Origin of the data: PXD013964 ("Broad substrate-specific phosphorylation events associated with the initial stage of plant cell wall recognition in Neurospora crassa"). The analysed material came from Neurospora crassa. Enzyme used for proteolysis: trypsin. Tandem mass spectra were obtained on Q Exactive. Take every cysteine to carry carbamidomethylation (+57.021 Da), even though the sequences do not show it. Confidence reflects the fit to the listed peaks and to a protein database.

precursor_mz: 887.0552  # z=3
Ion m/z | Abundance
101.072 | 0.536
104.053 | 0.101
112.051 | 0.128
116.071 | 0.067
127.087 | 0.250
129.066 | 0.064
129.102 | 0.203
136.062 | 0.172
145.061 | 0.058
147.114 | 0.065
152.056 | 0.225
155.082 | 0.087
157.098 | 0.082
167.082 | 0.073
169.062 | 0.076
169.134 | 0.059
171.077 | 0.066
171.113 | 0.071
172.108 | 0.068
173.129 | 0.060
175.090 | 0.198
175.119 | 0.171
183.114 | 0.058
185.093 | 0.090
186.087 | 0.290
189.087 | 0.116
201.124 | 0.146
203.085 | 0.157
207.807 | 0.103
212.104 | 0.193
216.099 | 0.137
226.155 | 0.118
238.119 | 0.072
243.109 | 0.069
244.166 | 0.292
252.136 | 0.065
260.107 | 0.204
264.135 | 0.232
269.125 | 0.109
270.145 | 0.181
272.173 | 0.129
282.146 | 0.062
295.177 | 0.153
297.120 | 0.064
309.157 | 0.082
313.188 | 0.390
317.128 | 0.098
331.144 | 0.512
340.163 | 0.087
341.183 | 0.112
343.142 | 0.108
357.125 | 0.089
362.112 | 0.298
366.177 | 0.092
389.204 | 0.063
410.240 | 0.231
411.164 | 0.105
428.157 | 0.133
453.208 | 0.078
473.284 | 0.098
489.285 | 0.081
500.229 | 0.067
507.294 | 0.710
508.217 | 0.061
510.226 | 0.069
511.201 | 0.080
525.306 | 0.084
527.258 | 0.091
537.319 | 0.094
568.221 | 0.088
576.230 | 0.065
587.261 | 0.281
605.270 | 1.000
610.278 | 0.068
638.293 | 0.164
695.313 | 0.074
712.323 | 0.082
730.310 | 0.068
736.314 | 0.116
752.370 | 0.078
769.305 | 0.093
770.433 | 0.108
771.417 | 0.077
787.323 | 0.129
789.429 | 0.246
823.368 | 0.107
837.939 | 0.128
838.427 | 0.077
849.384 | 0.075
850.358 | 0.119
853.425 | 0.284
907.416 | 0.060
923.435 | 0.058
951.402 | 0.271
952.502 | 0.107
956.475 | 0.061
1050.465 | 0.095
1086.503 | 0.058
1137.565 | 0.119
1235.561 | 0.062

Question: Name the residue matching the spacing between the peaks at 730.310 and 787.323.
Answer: Spacing 57.013 -> glycine (G), residue mass 57.021.

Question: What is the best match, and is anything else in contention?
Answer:
#1 AMQMGGPGGPPGGGSGQGQVTNMPPS[+79.9663]PK, 0.99

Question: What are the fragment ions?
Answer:
| m/z | ion |
|---|---|
| 101.072 | imm. Q |
| 104.053 | imm. M |
| 127.087 | int GP-28 |
| 129.102 | y1-18 |
| 145.061 | int GS |
| 147.114 | y1 |
| 155.082 | int GP |
| 157.098 | y3-98^2 |
| 173.129 | int VT-28 |
| 175.090 | a2 |
| 183.114 | int VT-18 |
| 186.087 | int GQ |
| 201.124 | int VT |
| 203.085 | b2 |
| 212.104 | int GGP |
| 216.099 | int TN |
| 226.155 | y2-18 |
| 243.109 | int GQG |
| 244.166 | y2 |
| 252.136 | int GPP |
| 260.107 | int MQ |
| 269.125 | int GGPG |
| 309.157 | int PGGP |
| 313.188 | y3-98 |
| 317.128 | int QMG |
| 331.144 | b3 |
| 343.142 | int NMP |
| 362.112 | int PPS[+79.9663] |
| 366.177 | int PPGGG |
| 410.240 | y4-98 |
| 411.164 | y3 |
| 453.208 | int PPGGGS |
| 507.294 | y5-98 |
| 508.217 | y4 |
| 576.230 | b6 |
| 587.261 | y5-18 |
| 605.270 | y5 |
| 730.310 | b8 |
| 736.314 | y6 |
| 752.370 | y7-98 |
| 769.305 | b9-18 |
| 787.323 | b9 |
| 850.358 | y7 |
| 853.425 | y8-98 |
| 951.402 | y8 |
| 952.502 | y9-98 |
| 1050.465 | y9 |
| 1137.565 | y11-98 |
| 1235.561 | y11 |

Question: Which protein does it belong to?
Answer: Uncharacterized protein (NCU02272, Q7S594), residues 925 to 952.

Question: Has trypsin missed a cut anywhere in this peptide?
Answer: There are none.